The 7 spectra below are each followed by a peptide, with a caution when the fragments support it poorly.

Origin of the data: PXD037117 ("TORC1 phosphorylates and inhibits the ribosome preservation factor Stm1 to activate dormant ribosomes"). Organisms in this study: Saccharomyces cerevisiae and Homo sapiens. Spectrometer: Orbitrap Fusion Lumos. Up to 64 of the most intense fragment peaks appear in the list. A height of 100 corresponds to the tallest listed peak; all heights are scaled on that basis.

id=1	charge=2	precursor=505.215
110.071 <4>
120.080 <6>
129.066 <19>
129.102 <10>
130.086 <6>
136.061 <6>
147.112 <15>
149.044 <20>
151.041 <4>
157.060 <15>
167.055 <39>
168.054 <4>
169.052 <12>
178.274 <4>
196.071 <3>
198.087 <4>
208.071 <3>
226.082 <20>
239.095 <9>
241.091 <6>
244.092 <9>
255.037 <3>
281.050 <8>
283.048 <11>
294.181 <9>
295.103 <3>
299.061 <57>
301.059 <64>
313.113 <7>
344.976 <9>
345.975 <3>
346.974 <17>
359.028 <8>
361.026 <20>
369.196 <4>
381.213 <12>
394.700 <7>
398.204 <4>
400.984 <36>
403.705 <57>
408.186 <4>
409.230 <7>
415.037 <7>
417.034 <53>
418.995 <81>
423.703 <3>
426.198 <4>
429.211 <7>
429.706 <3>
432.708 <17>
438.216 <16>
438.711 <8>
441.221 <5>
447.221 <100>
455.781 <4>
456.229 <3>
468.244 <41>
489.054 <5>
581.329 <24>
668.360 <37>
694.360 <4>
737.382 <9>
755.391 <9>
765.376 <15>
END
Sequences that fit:
- S(ph)SSSISSFK [0.60]
- SS(ph)SSISSFK [0.40]
Precursor neutral mass: 1008.415 Da
Labelled peaks (best match): 120.080 is Imm-F, 129.102 is y1-H2O, 130.086 is y1-NH3, 147.112 is y1, 157.060 is b2-H3PO4, 244.092 is b3-H3PO4, 255.037 is b2, 294.181 is y2, 369.196 is y7-H2O(2+), 381.213 is y3, 456.229 is precursor-H3PO4(2+), 468.244 is y4, 581.329 is y5, 668.360 is y6, 737.382 is y7-H2O, 755.391 is y7

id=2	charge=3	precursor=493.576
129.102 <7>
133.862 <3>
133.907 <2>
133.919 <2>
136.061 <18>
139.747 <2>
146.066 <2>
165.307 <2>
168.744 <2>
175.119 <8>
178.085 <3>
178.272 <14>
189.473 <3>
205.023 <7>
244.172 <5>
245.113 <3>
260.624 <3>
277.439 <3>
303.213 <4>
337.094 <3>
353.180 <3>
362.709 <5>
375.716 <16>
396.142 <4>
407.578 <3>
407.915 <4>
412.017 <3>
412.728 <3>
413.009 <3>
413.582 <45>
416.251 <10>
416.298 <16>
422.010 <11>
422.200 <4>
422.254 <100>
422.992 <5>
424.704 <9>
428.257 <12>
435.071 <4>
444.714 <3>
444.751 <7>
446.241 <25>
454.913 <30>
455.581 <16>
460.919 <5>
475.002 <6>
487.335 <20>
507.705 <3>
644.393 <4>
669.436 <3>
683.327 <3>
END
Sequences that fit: none found
Precursor neutral mass: 1477.706 Da

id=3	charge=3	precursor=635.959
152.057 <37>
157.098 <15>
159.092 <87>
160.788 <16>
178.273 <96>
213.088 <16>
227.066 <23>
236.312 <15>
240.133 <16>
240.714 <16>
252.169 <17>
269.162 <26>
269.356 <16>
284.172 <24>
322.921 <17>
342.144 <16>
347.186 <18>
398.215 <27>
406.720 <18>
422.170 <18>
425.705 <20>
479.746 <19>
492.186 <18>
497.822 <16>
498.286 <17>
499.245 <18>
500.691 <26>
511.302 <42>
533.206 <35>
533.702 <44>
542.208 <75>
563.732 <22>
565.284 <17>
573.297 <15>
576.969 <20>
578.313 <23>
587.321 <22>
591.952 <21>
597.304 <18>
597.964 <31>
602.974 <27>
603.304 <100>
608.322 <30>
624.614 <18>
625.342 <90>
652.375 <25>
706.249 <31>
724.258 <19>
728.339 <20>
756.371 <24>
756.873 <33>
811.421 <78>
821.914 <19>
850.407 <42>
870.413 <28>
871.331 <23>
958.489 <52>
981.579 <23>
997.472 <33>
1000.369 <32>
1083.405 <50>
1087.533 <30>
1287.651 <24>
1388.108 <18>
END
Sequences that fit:
- NS(ph)ISHSIEFWNLNHK [0.95]
Precursor neutral mass: 1904.855 Da
Labelled peaks: 159.092 is Imm-W, 284.172 is y2, 398.215 is y3, 425.705 is b8-H3PO4(2+), 479.746 is y7(2+), 499.245 is b9-H3PO4(2+), 511.302 is y4, 603.304 is precursor-H3PO4(3+), 625.342 is y5, 756.371 is y12(2+), 756.873 is y12(2+) M+1, 811.421 is y6, 850.407 is b8-H3PO4, 958.489 is y7, 997.472 is b9-H3PO4, 1087.533 is y8, 1287.651 is y10

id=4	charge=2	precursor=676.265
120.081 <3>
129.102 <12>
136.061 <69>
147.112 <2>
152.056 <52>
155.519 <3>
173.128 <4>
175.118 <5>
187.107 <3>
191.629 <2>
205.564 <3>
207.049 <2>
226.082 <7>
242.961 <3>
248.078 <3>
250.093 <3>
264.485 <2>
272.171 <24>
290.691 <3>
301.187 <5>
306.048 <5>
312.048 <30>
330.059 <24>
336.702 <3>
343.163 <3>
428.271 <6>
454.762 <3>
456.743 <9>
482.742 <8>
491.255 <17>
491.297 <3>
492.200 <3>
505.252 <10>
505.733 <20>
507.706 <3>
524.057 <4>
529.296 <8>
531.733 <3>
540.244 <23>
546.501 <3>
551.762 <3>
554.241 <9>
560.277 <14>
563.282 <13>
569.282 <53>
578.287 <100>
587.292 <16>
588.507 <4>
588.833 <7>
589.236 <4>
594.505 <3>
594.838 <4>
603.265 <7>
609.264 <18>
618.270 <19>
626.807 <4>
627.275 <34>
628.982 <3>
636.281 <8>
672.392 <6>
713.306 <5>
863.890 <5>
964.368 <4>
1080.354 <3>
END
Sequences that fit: none found
Precursor neutral mass: 1350.515 Da

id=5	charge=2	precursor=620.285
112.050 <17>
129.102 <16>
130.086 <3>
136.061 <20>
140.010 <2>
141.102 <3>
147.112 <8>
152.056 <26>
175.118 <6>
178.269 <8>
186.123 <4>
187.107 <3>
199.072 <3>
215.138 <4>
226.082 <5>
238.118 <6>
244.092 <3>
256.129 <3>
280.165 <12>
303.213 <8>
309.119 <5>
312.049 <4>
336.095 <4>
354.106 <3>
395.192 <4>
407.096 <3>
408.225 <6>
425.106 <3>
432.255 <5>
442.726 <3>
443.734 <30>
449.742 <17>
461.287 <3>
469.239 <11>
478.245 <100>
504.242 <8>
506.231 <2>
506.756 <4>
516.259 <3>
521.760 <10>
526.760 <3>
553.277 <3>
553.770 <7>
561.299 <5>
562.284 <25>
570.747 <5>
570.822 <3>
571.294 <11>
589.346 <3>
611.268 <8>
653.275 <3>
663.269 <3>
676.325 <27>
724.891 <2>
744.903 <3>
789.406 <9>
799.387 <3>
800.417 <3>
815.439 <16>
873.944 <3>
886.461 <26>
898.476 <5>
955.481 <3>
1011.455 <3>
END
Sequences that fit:
- VSS(ph)PLDEEKR [0.99]
Precursor neutral mass: 1238.555 Da
Labelled peaks: 175.118 is y1, 187.107 is b2, 256.129 is b3-H3PO4, 303.213 is y2, 336.095 is b3-H2O, 354.106 is b3, 432.255 is y3, 443.734 is y7(2+), 478.245 is y8-H3PO4(2+), 521.760 is y9-H3PO4(2+), 561.299 is y4, 570.747 is y9(2+), 571.294 is precursor-H3PO4(2+), 676.325 is y5, 789.406 is y6, 886.461 is y7, 955.481 is y8-H3PO4

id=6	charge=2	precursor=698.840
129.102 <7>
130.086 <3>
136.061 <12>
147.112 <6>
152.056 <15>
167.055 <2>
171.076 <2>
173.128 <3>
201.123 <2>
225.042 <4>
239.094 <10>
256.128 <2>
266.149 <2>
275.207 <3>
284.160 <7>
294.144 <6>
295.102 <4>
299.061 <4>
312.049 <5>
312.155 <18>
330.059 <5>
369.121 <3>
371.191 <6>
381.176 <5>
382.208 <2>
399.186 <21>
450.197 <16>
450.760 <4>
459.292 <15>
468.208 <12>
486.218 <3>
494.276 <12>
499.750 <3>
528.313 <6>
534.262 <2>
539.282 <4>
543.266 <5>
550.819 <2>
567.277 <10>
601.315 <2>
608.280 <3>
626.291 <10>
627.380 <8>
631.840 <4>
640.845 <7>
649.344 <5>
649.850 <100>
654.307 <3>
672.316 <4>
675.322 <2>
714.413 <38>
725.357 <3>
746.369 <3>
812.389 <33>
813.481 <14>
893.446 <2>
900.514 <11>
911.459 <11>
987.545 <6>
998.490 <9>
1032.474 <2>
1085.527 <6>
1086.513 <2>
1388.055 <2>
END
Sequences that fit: unknown
Precursor neutral mass: 1395.665 Da

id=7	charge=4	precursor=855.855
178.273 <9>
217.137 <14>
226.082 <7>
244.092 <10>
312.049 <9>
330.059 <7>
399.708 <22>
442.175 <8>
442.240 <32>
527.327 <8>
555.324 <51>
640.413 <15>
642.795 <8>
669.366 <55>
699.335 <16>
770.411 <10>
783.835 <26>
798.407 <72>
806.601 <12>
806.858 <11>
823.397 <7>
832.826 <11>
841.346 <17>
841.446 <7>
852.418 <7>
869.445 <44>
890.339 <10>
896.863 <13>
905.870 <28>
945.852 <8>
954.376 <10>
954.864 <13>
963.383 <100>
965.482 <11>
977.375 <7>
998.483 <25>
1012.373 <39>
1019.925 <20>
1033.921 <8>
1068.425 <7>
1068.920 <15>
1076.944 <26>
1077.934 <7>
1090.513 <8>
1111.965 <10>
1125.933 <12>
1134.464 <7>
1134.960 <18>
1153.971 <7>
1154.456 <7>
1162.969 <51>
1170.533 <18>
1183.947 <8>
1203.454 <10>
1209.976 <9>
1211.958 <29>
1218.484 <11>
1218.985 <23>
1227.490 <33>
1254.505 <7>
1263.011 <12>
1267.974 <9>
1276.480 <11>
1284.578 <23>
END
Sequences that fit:
- RDGLLNEAEGDNIDEDYES(ph)DEDEERKER [0.99]
Precursor neutral mass: 3419.391 Da
Labelled peaks: 226.082 is int NE-H2O, 244.092 is int NE, 399.708 is b7(2+), 442.240 is b4, 527.327 is a5, 555.324 is b5, 642.795 is b12(2+), 669.366 is b6, 699.335 is b13(2+), 770.411 is a7, 783.835 is y12-H3PO4(2+), 798.407 is b7, 832.826 is y12(2+), 841.346 is y13-H3PO4(2+), 841.446 is a8, 852.418 is b8-NH3, 869.445 is b8, 890.339 is y13(2+), 905.870 is y14-H3PO4(2+), 945.852 is y14-H2O(2+), 954.864 is y14(2+), 963.383 is y15-H3PO4(2+), 998.483 is b9, 1012.373 is y15(2+), 1019.925 is y16-H3PO4(2+), 1068.920 is y16(2+), 1076.944 is y17-H3PO4(2+), 1090.513 is y8, 1125.933 is y17(2+), 1134.464 is y18-H3PO4(2+), 1134.960 is y18-H3PO4(2+) M+1, 1162.969 is y19-H3PO4(2+), 1170.533 is b11, 1203.454 is y19-NH3(2+), 1211.958 is y19(2+), 1227.490 is y20-H3PO4(2+), 1263.011 is y21-H3PO4(2+), 1267.974 is y20-NH3(2+), 1276.480 is y20(2+), 1284.578 is b12